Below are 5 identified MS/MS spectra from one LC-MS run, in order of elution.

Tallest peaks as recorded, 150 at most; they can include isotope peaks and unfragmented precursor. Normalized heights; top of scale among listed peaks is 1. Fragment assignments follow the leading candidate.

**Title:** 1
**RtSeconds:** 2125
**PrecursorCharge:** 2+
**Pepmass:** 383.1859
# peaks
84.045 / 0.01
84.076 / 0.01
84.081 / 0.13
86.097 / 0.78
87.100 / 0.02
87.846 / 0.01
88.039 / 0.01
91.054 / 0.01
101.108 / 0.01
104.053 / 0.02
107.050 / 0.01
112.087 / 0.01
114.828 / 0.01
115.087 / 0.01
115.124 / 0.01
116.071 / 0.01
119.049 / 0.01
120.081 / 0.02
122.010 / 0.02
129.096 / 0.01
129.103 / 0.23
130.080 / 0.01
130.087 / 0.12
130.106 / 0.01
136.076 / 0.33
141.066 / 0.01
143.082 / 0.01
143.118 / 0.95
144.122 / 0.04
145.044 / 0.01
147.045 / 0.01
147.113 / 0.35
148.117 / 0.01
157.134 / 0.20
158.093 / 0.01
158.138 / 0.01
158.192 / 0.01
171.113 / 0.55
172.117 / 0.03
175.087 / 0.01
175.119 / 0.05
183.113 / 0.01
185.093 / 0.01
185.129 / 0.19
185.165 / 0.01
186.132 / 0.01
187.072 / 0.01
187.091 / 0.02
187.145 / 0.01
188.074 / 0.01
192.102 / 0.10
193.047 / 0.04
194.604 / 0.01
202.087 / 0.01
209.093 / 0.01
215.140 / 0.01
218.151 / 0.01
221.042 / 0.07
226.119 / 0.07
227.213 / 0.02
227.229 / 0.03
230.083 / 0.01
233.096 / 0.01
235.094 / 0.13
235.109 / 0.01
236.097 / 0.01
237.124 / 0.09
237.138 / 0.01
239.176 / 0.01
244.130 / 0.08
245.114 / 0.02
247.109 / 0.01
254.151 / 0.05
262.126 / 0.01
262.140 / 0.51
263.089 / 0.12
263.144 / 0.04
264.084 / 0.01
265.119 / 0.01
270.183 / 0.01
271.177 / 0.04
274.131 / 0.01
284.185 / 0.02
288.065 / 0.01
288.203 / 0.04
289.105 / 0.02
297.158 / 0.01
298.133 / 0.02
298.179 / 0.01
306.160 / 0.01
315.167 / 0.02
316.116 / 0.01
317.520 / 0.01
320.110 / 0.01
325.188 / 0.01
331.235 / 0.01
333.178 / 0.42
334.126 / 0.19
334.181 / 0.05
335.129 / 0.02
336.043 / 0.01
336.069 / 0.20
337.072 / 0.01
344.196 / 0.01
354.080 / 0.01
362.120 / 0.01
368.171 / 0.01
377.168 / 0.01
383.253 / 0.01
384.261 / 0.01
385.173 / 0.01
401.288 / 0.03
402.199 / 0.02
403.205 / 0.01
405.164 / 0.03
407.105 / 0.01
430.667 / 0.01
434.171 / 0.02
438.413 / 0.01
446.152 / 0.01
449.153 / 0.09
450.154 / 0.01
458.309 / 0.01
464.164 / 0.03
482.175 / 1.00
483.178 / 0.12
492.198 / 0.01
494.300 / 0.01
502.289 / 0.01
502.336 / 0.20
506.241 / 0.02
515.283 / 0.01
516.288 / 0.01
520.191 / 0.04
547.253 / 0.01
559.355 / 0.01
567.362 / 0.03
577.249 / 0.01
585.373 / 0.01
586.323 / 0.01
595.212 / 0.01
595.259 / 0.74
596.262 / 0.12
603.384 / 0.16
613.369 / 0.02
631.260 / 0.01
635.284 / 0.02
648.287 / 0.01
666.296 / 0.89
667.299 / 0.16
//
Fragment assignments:
84.08 → K-NH3 immonium
86.10 → L/I immonium
87.10 → L/I immonium 13C
88.04 → D immonium
101.11 → K immonium
129.10 → y1-H2O
130.09 → y1-NH3
130.11 → y1-H2O 13C
143.12 → a2
144.12 → a2 13C
147.11 → y1
148.12 → y1 13C
157.13 → int(AI-CO)
158.14 → int(AI-CO) 13C
171.11 → b2
172.12 → b2 13C
185.13 → int(AI)
186.13 → int(AI) 13C
187.07 → int(AD)
193.05 → int(C[+45.9877]A-CO)
221.04 → int(C[+45.9877]A)
235.09 → int(IC[+45.9877]-CO)
236.10 → int(IC[+45.9877]-CO) 13C
244.13 → y2-H2O
245.11 → y2-NH3
262.14 → y2
263.09 → int(IC[+45.9877])
263.14 → y2 13C
298.13 → y5^2
315.17 → y3-H2O
333.18 → y3
334.13 → int(AIC[+45.9877])
334.18 → y3 13C
335.13 → int(AIC[+45.9877]) 13C
336.07 → int(C[+45.9877]AD)
337.07 → int(C[+45.9877]AD) 13C
405.16 → int(AIC[+45.9877]A)
449.15 → int(IC[+45.9877]AD)
450.15 → int(IC[+45.9877]AD) 13C
464.16 → y4-H2O
482.18 → y4
483.18 → y4 13C
577.25 → y5-H2O
595.26 → y5
596.26 → y5 13C
648.29 → y6-H2O
666.30 → y6
667.30 → y6 13C
Match: VAIC[+45.9877]ADK (good)
Protein's organism: Danio rerio

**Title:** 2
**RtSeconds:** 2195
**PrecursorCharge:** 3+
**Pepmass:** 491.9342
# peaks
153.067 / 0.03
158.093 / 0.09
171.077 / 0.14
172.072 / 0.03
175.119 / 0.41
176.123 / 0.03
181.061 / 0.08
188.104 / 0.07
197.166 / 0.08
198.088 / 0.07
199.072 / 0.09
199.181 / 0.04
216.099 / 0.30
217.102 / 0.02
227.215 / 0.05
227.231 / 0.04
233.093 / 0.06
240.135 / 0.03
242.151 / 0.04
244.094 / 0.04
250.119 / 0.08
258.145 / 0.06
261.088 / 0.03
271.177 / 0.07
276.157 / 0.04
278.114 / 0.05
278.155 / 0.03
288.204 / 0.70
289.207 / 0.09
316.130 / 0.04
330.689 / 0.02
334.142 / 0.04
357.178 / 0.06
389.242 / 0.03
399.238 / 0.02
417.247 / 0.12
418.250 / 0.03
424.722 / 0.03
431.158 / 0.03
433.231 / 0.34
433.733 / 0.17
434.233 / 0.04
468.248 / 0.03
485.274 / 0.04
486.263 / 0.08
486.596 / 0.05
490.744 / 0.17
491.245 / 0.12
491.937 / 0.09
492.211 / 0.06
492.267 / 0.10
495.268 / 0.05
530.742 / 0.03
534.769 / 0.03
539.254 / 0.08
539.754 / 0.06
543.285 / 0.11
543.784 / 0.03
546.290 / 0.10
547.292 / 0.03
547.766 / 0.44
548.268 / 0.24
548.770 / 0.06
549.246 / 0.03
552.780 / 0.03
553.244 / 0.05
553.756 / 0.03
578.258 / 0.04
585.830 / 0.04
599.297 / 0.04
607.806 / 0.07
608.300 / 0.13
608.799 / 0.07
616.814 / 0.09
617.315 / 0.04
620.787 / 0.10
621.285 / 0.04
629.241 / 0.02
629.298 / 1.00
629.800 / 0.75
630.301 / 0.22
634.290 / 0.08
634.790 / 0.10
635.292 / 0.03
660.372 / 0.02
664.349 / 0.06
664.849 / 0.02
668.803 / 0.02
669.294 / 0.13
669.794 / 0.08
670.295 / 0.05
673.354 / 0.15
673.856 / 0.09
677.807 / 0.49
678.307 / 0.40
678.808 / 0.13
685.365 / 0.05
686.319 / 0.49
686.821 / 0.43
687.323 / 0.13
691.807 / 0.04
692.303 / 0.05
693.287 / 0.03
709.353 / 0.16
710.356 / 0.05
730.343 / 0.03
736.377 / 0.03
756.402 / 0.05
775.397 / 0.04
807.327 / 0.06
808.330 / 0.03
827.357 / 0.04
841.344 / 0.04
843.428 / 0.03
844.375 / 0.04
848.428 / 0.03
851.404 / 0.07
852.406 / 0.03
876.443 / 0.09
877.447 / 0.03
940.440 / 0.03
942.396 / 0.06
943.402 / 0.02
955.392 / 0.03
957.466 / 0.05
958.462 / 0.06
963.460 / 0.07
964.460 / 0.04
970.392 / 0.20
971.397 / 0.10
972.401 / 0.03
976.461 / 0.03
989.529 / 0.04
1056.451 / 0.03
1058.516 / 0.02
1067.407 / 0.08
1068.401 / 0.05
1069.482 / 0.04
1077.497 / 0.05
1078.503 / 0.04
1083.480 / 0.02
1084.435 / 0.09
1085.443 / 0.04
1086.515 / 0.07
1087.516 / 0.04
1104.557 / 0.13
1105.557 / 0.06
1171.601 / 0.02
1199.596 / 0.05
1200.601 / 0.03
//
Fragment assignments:
258.15 → y2-H2O
276.16 → y2
330.69 → y5^2
389.24 → y3
468.25 → b4-NH3
485.27 → b4
486.26 → prec-NH3^3
486.60 → prec-NH3^3 13C
491.94 → prec^3
492.27 → prec^3 13C
495.27 → y8^2
534.77 → b9-NH3^2
543.29 → b9^2
543.78 → b9^2 13C
552.78 → y9^2
607.81 → y10-H2O^2
608.30 → y10-NH3^2
608.80 → y10-NH3^2 13C
616.81 → y10^2
617.32 → y10^2 13C
660.37 → y5
664.35 → b11^2
664.85 → b11^2 13C
673.35 → y11^2
673.86 → y11^2 13C
775.40 → y6
876.44 → y7
877.45 → y7 13C
989.53 → y8
1104.56 → y9
1105.56 → y9 13C
Match: KLQDLTDRDLEK (good)
PTMs: none
Bonds covered: 10 of 11
Protein's organism: Danio rerio
Order not shown by the fragments: R8-D9

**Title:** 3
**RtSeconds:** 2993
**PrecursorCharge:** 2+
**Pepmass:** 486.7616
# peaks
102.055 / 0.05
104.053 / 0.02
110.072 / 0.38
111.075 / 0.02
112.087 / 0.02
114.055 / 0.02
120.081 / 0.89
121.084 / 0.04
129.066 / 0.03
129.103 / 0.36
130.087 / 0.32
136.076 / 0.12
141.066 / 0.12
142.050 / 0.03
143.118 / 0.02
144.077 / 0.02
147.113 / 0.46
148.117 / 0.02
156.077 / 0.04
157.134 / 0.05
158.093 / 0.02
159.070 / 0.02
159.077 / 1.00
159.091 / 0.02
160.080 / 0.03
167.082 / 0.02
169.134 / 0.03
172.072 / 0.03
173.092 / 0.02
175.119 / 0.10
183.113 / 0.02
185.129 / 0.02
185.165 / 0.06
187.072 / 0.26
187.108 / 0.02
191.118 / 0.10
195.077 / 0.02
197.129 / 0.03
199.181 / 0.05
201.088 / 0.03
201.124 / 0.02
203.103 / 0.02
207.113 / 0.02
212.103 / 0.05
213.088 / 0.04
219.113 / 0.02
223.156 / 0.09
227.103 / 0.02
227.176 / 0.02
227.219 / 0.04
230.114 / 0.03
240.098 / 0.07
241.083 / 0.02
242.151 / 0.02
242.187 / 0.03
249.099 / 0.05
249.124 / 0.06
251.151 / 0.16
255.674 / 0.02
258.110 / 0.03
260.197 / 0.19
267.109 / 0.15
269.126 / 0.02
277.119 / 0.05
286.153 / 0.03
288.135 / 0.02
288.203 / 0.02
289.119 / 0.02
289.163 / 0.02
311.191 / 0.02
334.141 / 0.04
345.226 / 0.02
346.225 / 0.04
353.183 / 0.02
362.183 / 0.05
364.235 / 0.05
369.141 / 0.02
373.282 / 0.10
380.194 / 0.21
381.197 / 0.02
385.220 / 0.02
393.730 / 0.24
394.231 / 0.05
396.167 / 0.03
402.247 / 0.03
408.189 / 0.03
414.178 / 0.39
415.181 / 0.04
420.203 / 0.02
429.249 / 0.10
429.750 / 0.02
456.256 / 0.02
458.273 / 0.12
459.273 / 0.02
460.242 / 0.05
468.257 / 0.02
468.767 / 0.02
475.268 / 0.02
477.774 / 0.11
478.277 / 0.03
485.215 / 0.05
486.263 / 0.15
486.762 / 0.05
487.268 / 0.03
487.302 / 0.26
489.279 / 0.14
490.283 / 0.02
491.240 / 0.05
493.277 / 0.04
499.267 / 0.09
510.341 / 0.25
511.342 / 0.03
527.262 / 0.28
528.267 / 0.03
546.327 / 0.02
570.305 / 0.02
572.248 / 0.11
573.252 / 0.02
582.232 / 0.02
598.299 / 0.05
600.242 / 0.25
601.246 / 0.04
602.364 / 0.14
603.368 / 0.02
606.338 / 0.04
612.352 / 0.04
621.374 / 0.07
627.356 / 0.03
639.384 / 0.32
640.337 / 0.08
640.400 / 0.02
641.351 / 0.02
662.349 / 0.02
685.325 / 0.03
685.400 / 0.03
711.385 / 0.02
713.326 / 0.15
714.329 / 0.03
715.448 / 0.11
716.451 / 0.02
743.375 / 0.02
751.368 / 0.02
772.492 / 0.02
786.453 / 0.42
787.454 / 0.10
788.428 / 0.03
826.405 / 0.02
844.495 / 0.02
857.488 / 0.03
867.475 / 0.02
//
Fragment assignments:
102.06 → E immonium
110.07 → H immonium
111.08 → H immonium 13C
120.08 → F immonium
121.08 → F immonium 13C
129.10 → y1-H2O
130.09 → y1-NH3
147.11 → y1
148.12 → y1 13C
159.08 → a2
160.08 → a2 13C
187.07 → b2
191.12 → int(AF-CO)
199.18 → int(II-CO)
219.11 → int(AF)
223.16 → int(HI-CO)
227.18 → int(II)
242.19 → y2-H2O
249.10 → int(EH-H2O)
249.12 → int(FE-CO)
251.15 → int(HI)
255.67 → y4^2
260.20 → y2
267.11 → int(EH)
277.12 → int(FE)
311.19 → y5-H2O^2
334.14 → b3
362.18 → int(EHI-H2O)
364.24 → int(HII)
373.28 → y3
380.19 → int(EHI)
381.20 → int(EHI) 13C
385.22 → y6-NH3^2
393.73 → y6^2
394.23 → y6^2 13C
396.17 → int(FEH-H2O)
414.18 → int(FEH)
415.18 → int(FEH) 13C
429.25 → y7^2
429.75 → y7^2 13C
485.22 → int(AFEH)
486.76 → prec^2
493.28 → int(EHII)
510.34 → y4
511.34 → y4 13C
527.26 → int(FEHI)
528.27 → int(FEHI) 13C
572.25 → a5
573.25 → a5 13C
582.23 → b5-H2O
600.24 → b5
601.25 → b5 13C
621.37 → y5-H2O
639.38 → y5
713.33 → b6
714.33 → b6 13C
786.45 → y6
787.45 → y6 13C
826.41 → b7
857.49 → y7
Match: DAFEHIIK (firm)
PTMs: none
Bonds covered: 7 of 7
Protein's organism: Danio rerio
Order not shown by the fragments: none

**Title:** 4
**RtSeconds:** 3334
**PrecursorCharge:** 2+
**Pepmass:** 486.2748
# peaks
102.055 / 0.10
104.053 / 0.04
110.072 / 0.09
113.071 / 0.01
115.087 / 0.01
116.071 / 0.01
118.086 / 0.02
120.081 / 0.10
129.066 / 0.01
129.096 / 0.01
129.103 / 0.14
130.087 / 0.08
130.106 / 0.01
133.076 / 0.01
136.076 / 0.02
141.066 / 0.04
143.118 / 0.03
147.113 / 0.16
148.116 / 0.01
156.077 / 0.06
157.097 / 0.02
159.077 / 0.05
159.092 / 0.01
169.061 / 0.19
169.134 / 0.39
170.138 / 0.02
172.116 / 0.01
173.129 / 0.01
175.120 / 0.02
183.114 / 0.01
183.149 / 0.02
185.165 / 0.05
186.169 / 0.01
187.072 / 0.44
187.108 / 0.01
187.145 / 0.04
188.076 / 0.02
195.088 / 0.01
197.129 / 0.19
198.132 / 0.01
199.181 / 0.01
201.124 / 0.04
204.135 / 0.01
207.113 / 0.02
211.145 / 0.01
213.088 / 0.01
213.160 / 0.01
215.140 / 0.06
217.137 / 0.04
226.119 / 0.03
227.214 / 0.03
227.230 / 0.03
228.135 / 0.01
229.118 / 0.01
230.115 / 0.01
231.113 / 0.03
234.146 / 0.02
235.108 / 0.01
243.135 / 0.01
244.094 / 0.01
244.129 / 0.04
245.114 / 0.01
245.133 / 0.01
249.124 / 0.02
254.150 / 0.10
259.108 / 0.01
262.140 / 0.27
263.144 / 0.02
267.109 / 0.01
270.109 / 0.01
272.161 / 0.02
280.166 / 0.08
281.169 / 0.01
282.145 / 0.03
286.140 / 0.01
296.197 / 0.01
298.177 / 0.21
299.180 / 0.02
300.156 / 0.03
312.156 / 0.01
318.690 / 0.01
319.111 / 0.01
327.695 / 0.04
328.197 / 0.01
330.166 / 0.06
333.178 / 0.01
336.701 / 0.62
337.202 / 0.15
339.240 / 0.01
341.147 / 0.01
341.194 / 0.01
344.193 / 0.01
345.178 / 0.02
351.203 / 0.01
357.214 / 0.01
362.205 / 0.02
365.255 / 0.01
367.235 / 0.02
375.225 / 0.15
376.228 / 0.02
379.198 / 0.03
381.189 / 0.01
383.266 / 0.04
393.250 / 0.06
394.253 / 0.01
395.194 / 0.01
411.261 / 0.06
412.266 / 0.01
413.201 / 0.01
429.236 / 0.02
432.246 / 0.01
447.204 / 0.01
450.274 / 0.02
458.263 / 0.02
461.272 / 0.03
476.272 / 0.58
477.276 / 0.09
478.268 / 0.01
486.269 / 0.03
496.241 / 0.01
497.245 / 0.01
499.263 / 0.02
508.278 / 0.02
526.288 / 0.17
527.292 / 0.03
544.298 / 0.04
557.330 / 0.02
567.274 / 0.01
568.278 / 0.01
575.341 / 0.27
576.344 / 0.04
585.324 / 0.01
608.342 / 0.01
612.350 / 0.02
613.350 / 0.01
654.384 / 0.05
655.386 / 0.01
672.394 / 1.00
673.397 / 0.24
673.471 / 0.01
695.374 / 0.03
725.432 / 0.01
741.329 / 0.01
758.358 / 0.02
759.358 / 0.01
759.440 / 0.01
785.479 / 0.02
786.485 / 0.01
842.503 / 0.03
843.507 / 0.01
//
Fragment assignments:
102.06 → a1
129.10 → y1-H2O
130.09 → y1-NH3
130.11 → y1-H2O 13C
147.11 → y1
148.12 → y1 13C
159.08 → a2
169.06 → b2-H2O
169.13 → int(PV-CO)
170.14 → int(PV-CO) 13C
173.13 → int(VT-CO)
183.11 → int(VT-H2O)
183.15 → int(LP-CO)
187.07 → b2
187.15 → int(TL-CO)
188.08 → b2 13C
197.13 → int(PV)
198.13 → int(PV) 13C
201.12 → int(VT)
211.15 → int(LP)
215.14 → int(TL)
229.12 → int(LD)
244.13 → y2-H2O
245.11 → y2-NH3
245.13 → y2-H2O 13C
262.14 → y2
263.14 → y2 13C
272.16 → a3
280.17 → int(PVT-H2O)
281.17 → int(PVT-H2O) 13C
282.15 → b3-H2O
298.18 → int(PVT)
299.18 → int(PVT) 13C
300.16 → b3
312.16 → int(TLD-H2O)
327.70 → y6-H2O^2
328.20 → y6-H2O^2 13C
330.17 → int(TLD)
336.70 → y6^2
337.20 → y6^2 13C
357.21 → y3-H2O
367.24 → int(GLPV)
375.23 → y3
376.23 → y3 13C
379.20 → b4-H2O
411.26 → int(LPVT)
412.27 → int(LPVT) 13C
429.24 → int(VTLD)
458.26 → y4-H2O
476.27 → y4
477.28 → y4 13C
478.27 → b5-H2O
526.29 → int(PVTLD)
527.29 → int(PVTLD) 13C
557.33 → y5-H2O
575.34 → y5
576.34 → y5 13C
654.38 → y6-H2O
655.39 → y6-H2O 13C
672.39 → y6
673.40 → y6 13C
785.48 → y7
786.49 → y7 13C
842.50 → y8
843.51 → y8 13C
Match: EGLPVTLDK (firm)
PTMs: none
Bonds covered: 8 of 8
Protein's organism: Danio rerio
Order not shown by the fragments: none

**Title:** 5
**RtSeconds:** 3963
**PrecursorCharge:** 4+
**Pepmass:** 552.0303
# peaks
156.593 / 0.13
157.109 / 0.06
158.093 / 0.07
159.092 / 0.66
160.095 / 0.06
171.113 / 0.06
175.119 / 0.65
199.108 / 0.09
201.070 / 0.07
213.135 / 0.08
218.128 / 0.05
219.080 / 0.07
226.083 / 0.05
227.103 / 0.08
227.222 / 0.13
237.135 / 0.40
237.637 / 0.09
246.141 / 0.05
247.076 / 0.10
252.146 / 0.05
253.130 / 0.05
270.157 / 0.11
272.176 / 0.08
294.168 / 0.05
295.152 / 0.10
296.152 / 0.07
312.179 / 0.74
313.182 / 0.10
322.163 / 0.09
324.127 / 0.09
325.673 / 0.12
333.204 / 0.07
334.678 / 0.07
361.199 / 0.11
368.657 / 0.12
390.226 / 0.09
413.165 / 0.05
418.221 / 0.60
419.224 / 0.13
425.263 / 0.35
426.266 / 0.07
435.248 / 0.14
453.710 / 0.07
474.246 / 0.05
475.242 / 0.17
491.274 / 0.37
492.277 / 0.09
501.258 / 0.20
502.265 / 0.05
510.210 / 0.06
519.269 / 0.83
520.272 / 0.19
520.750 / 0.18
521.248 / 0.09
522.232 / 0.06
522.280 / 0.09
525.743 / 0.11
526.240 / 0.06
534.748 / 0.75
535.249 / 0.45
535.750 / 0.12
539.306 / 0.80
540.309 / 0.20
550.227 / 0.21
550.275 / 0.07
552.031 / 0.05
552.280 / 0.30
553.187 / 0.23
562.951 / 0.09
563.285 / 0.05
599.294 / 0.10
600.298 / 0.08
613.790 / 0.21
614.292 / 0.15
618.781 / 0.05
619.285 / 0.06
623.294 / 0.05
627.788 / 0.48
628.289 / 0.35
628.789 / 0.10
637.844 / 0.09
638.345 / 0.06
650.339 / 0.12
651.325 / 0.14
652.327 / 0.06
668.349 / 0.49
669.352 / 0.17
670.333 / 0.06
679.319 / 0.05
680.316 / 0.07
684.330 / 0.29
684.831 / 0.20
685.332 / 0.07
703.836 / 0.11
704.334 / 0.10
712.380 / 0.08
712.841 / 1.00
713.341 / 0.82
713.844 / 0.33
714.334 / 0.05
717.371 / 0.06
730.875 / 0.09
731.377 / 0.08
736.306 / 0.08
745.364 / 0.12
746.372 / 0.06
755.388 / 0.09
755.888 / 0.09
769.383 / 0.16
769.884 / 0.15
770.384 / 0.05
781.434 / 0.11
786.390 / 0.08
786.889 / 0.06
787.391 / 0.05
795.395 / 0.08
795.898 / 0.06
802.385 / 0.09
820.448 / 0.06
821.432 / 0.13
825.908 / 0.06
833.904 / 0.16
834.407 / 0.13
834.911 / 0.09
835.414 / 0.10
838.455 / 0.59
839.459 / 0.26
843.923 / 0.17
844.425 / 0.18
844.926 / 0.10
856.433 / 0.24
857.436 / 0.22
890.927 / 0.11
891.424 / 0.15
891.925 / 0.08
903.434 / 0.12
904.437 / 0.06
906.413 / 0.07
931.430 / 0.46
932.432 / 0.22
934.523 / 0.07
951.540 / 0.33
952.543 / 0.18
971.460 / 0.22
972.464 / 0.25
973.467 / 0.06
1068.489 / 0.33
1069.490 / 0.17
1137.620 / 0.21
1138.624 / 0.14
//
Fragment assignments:
156.59 → y2^2
157.11 → y1-H2O
158.09 → y1-NH3
159.09 → W immonium
160.10 → W immonium 13C
171.11 → int(LG)
175.12 → y1
199.11 → int(TP)
213.14 → y3^2
227.10 → int(PE)
270.16 → y4^2
294.17 → y2-H2O
295.15 → y2-NH3
312.18 → y2
313.18 → y2 13C
325.67 → y5-H2O^2
333.20 → a3
334.68 → y5^2
361.20 → b3
390.23 → a4
413.17 → int(PEGE)
418.22 → b4
419.22 → b4 13C
425.26 → y3
426.27 → y3 13C
491.27 → a5
492.28 → a5 13C
501.26 → b5-H2O
502.27 → b5-H2O 13C
510.21 → int(GEHW)
519.27 → b5
520.27 → b5 13C
522.28 → y4-NH3
525.74 → b10-H2O^2
526.24 → b10-H2O^2 13C
534.75 → b10^2
535.25 → b10^2 13C
535.75 → b10^2 13C2
539.31 → y4
540.31 → y4 13C
550.23 → int(PEGEH)
552.03 → prec^4
562.95 → y14^3
563.29 → y14^3 13C
599.29 → b6-NH3
600.30 → b6-NH3 13C
618.78 → b11-H2O^2
619.29 → b11-H2O^2 13C
627.79 → b11^2
628.29 → b11^2 13C
628.79 → b11^2 13C2
637.84 → y10^2
638.35 → y10^2 13C
650.34 → y5-H2O
651.33 → y5-NH3
652.33 → y5-NH3 13C
668.35 → y5
669.35 → y5 13C
684.33 → b12^2
684.83 → b12^2 13C
685.33 → b12^2 13C2
703.84 → b13-H2O^2
704.33 → b13-H2O^2 13C
712.84 → b13^2
713.34 → b13^2 13C
713.84 → b13^2 13C2
717.37 → a7
730.88 → y12^2
731.38 → y12^2 13C
736.31 → int(PEGEHW)
745.36 → b7
746.37 → b7 13C
769.38 → b14^2
769.88 → b14^2 13C
770.38 → b14^2 13C2
781.43 → y6
786.39 → y13-H2O^2
786.89 → y13-H2O^2 13C
787.39 → y13-H2O^2 13C2
795.40 → y13^2
795.90 → y13^2 13C
802.39 → b8
820.45 → y7-H2O
821.43 → y7-NH3
833.90 → b15^2
834.41 → b15^2 13C
834.91 → b15^2 13C2
835.41 → b15^2 13C3
838.46 → y7
839.46 → y7 13C
843.92 → y14^2
844.43 → y14^2 13C
844.93 → y14^2 13C2
890.93 → b16^2
891.42 → b16^2 13C
891.93 → b16^2 13C2
903.43 → a9
904.44 → a9 13C
931.43 → b9
932.43 → b9 13C
951.54 → y8
952.54 → y8 13C
1068.49 → b10
1069.49 → b10 13C
1137.62 → y9
1138.62 → y9 13C
Match: RGFGTPEGEHWLGLENIHR (firm)
PTMs: none
Bonds covered: 16 of 18
Protein's organism: Danio rerio
Order not shown by the fragments: R1-F3

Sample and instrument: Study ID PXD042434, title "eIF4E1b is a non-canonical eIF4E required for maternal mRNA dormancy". Species sampled: Danio rerio. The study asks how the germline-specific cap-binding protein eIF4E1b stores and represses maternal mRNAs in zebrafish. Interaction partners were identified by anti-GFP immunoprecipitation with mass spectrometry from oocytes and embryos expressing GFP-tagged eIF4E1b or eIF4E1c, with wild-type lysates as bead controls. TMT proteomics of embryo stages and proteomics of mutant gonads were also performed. The enzyme used for digestion was trypsin. Fragmentation technique: HCD.